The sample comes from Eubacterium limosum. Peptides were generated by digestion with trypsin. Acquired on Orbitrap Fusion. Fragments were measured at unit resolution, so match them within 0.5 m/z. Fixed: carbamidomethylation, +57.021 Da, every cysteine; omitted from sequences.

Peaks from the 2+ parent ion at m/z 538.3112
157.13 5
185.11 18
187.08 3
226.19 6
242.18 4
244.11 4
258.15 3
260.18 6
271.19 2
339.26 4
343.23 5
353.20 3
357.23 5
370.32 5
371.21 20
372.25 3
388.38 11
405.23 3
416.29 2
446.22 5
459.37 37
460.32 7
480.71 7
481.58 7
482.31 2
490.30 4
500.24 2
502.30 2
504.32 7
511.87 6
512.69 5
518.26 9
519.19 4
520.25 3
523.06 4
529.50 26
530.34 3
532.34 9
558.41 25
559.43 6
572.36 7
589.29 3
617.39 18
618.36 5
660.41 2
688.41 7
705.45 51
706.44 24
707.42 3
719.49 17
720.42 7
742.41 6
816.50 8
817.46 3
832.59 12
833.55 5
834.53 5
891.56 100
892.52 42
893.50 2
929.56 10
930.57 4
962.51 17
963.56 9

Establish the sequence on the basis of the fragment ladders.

With a charge of 2+, the precursor at m/z 538.3112 amounts to 1074.608 Da as a neutral molecule.

y series | from C-terminus | start H2O + H+ (19.018):
y2 260.18: +241.16 = a gap that could be K/Q + L/I
y3 388.38: +128.20 = K/Q
y4 459.37: +70.99 = A
y5 558.41: +99.04 = V
y6 705.45: +147.04 = F
y7 834.53: +129.08 = E
y8 891.56: +57.03 = G
y9 962.51: +70.95 = A
The whole peptide (MH+) lies 113.11 above the last y ion, matching L/I

Reading the b ions from the N-terminus, with a proton (1.007) as the start:
b2 185.11: +184.10 = a gap that could be A + L/I, or P + S
b? 371.21: +186.10 = a gap that could be W, or A + D, or E + G, or S + V
b? 518.26: +147.05 = F
b? 617.39: +99.13 = V
b? 816.50: +199.11 = a gap that could be A + K/Q
b? 929.56: +113.06 = L/I
From: last b ion; to: whole peptide (MH+ - H2O); difference: 128.04 = K/Q

Calculated mass 1074.607 Da; matched peptide IAGEFVAQLK. The masses do not tell L from I or K from Q, so that choice is not read from the ladders.

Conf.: firm
Peak annotations:
- a2, 157.13
- b2, 185.11
- y2, 260.18
- a4, 343.23
- b4-H2O, 353.20
- y3-H2O, 370.32
- b4, 371.21
- b4 13C, 372.25
- y3, 388.38
- y4, 459.37
- y4 13C, 460.32
- a5, 490.30
- b5-H2O, 500.24
- b5, 518.26
- b5 13C, 519.19
- p-H2O^2, 529.50
- y5, 558.41
- y5 13C, 559.43
- b6, 617.39
- b6 13C, 618.36
- a7, 660.41
- y6, 705.45
- y6 13C, 706.44
- b8, 816.50
- y7, 834.53
- y8, 891.56
- y8 13C, 892.52
- b9, 929.56
- b9 13C, 930.57
- y9, 962.51
- y9 13C, 963.56